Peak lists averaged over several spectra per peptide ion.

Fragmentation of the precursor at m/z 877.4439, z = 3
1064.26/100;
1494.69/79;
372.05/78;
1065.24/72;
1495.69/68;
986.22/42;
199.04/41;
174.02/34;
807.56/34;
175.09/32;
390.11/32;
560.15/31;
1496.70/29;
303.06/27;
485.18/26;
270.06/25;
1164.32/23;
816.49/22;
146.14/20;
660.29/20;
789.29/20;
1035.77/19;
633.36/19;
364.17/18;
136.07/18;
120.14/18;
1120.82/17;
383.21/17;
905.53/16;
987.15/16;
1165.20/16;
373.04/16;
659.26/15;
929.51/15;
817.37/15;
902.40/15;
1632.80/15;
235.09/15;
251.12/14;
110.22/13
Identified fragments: imm. H = 110.22, imm. F = 120.14, imm. Y = 136.07, b1 = 174.02, y1 = 175.09, b2 = 303.06, b3-H2O = 372.05, b3-H2O iso1 = 373.04, b3 = 390.11, b4-H2O = 485.18, b5 = 560.15, b6 = 659.26, y5 = 660.29, y6 = 789.29, y7 = 902.40, b17 2+ = 986.22, y17 2+ = 1035.77, y18 2+ = 1064.26, y19 2+ = 1120.82, b13 = 1494.69, y13 = 1632.80
Shortlist:
  [Acetyl]-MESLGVLLLHPFN[Deamidated]AYLEQELDR (confidence 0.99)
PTMs: acetylation on the N-terminus and deamidation on N13 | Formula: C119H184N28O37S | Theoretical neutral mass: 2629.3098 Da | Share of listed intensity explained: 57% | Order not fixed by the main ion series: H10-N13, A14-Y15, Q18-D21

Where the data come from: The sample comes from Zea mays. Tandem mass spectra were obtained by HCD. Low-resolution MS/MS; allow 0.5 m/z on fragment masses.